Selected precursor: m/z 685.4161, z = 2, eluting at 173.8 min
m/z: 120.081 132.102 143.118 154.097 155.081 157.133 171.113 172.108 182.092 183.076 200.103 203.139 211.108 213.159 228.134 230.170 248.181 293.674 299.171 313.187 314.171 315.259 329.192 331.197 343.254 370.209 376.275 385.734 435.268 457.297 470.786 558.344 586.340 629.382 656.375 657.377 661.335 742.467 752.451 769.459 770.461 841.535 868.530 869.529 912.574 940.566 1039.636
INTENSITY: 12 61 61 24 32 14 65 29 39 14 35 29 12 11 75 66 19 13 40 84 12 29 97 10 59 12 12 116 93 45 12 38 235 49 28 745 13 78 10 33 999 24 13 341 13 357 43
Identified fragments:
y1: 132.102
y2: 203.139
y3: 331.197
b1: 343.254
b2: 457.297
b3: 586.340
b4: 657.377
b5: 770.461
b6: 869.529
b7: 940.566
b8: 1039.636
y3-H2O: 313.187
y3-NH3: 314.171
b5-H2O: 752.451
a1: 315.259
a3: 558.344
a4: 629.382
a5: 742.467
a6: 841.535
a7: 912.574
VA-CO internal: 143.118
VA internal: 171.113
QA-CO internal: 172.108
QA internal: 200.103
IV internal: 213.159
VQ internal: 228.134
AVQ internal: 299.171
AVQA internal: 370.209
cleaved tag: 230.170
Peptide: (+229.16)-INEAIVAVQAI (0.99)
Elemental formula: C59[13C]4H109N14[15N]O18
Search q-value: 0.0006
Protein match: RNA transcription, translation and transport factor protein (RTRAF, Q9Y224)
Residues: 219-229
Species: Homo sapiens
Measured neutral mass: 1368.818 Da
Cleavage: one end was not made by the enzyme
Residues the ladder does not order: none

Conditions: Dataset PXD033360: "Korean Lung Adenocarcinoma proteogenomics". Species: Homo sapiens. Sample details: material: lung tissue; clinical group: never-smoker lung adenocarcinoma without EGFR or ALK alteration; extract: tryptic peptides, high-pH reversed-phase fraction, global proteome; fraction: 2. Proteins were cut into peptides with trypsin. The instrument was Q Exactive, and the fragmentation method was HCD.